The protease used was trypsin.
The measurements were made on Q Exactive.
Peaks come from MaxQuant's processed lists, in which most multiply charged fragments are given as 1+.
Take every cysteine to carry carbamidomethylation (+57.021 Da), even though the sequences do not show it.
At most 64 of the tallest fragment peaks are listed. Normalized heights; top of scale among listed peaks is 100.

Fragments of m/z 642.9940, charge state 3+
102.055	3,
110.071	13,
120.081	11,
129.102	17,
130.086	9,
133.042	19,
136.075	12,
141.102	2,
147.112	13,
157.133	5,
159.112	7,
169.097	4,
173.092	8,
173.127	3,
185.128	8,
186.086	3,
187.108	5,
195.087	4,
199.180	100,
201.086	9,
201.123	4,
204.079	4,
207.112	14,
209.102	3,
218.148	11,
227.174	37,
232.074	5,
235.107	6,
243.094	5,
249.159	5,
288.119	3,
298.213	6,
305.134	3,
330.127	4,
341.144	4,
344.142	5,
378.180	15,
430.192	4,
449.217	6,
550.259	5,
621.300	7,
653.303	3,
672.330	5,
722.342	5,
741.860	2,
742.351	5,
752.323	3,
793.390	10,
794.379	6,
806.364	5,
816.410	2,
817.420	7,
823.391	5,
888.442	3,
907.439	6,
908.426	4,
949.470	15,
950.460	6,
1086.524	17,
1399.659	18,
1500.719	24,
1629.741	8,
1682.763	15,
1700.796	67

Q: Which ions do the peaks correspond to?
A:
m/z 102.055: imm. E
m/z 110.071: imm. H
m/z 129.102: y(1)-H2O
m/z 130.086: y(1)-NH3
m/z 133.042: imm. C(cam)
m/z 147.112: y(1)
m/z 157.133: internal IA-CO
m/z 173.092: internal AT
m/z 185.128: internal IA
m/z 186.086: internal GQ
m/z 195.087: internal HG
m/z 199.180: a(2)
m/z 201.086: internal AE
m/z 201.123: y(2)-NH3
m/z 204.079: internal AC-CO
m/z 218.148: y(2)
m/z 227.174: b(2)
m/z 232.074: internal AC
m/z 288.119: internal ETG
m/z 298.213: b(3)
m/z 378.180: y(3)
m/z 449.217: y(4)
m/z 550.259: y(5)
m/z 621.300: y(6)
m/z 722.342: y(7)
m/z 741.860: y(16)-H2O(2+)
m/z 742.351: y(16)-NH3(2+)
m/z 793.390: y(8)
m/z 806.364: y(17)-H2O(2+)
m/z 907.439: y(19)(2+)
m/z 949.470: y(10)
m/z 1086.524: y(11)
m/z 1399.659: y(15)
m/z 1500.719: y(16)
m/z 1629.741: y(17)
m/z 1682.763: y(18)-H2O
m/z 1700.796: y(18)

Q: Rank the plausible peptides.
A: IIAETGAGQHGVATATACAK (confident, 99%)

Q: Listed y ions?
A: y1, y2, y3, y4, y5, y6, y7, y8, y10, y11, y15, y16, y17, y18 and y19.

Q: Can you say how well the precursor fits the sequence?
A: The error is -1.4 ppm relative to the theoretical m/z of 642.9949.

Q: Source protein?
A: Tryptophan synthase (DASC09_028090, A0AAV5QL85, Saccharomycopsis crataegensis), residues 397 to 416.

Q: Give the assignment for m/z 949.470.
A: For m/z 949.470, the assignment is y(10): the last 10 residues (GVATATACAK), charge 1+.